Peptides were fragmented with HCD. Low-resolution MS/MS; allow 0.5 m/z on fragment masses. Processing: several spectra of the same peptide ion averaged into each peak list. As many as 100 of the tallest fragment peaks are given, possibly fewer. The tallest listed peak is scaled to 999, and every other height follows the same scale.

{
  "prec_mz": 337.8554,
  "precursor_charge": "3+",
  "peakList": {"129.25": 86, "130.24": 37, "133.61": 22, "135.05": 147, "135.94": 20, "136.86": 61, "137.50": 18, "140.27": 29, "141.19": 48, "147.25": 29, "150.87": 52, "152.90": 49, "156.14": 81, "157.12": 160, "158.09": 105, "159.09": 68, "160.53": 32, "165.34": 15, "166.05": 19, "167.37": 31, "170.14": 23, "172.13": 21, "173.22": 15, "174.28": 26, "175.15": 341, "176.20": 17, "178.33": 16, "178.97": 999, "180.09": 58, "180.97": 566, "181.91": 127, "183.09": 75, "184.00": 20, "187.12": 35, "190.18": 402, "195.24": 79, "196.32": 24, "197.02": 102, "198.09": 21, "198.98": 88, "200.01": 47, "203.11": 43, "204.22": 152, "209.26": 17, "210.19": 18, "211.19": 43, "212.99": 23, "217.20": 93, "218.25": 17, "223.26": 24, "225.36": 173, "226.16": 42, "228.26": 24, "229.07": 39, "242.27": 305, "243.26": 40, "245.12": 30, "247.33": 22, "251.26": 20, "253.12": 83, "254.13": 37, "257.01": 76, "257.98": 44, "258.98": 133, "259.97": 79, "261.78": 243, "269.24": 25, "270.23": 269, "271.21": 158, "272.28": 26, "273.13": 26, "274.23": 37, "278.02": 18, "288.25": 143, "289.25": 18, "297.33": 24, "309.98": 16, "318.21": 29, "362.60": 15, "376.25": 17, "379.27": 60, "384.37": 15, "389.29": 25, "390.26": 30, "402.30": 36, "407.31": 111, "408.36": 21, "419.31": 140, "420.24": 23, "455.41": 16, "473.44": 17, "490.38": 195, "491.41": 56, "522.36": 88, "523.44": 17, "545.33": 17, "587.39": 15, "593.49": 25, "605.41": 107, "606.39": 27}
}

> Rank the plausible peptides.
- RLHDAMLR, 0.99

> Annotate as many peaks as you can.
  129.25 a1
  157.12 y1-H2O
  175.15 y1
  204.22 b3²⁺
  242.27 a2
  261.78 b4²⁺
  270.23 b2
  288.25 y2
  379.27 a3
  407.31 b3
  408.36 b3+i
  419.31 y3
  420.24 y3+i
  490.38 y4
  491.41 y4+i
  522.36 b4
  523.44 b4+i
  605.41 y5
  606.39 y5+i

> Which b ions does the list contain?
b2, b3 and b4.

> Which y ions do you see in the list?
y1, y2, y3, y4 and y5.